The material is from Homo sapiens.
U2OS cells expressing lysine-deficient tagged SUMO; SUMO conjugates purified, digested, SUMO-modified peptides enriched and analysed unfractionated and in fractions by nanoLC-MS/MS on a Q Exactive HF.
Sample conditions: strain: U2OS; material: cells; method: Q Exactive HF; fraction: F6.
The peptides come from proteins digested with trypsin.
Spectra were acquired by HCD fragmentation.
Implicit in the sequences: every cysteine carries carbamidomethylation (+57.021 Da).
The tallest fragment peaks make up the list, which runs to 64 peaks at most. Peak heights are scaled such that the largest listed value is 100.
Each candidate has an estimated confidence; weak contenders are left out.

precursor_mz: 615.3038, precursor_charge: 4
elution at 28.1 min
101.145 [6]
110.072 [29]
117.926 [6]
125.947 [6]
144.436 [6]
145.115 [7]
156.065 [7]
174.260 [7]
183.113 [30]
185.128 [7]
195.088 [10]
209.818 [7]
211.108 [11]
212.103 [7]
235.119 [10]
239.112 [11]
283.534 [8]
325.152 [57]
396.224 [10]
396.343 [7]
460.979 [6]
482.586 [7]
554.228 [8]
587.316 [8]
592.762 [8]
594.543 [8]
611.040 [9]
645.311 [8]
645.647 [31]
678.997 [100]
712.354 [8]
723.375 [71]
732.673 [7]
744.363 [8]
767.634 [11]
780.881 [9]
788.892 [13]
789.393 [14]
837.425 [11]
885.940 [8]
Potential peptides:
#1 [Gln->pyro-Glu]-QVNVTYGHMPVFQHHTSHTVR [90%]
Elemental formula: C109H160N34O30S
Theoretical neutral mass: 2457.1760 Da
Matched intensity: 63%
Bonds covered: 7 of 20
Protein's organism: Homo sapiens
Observed mass: 2457.186 Da
Residues the ladder does not order: Q1-V2, G7-H8, P10-R21
Fragment ions: 110.072 [H immonium], 183.113 [a2], 195.088 [internal GH], 211.108 [b2], 239.112 [internal HT], 325.152 [b3], 482.586 [y12^3+], 611.040 [precursor-NH3^4+], 645.311 [y16^3+], 678.997 [y17^3+], 723.375 [y12^2+], 788.892 [y13^2+], 789.393 [y13^2+ isotope], 885.940 [y15^2+]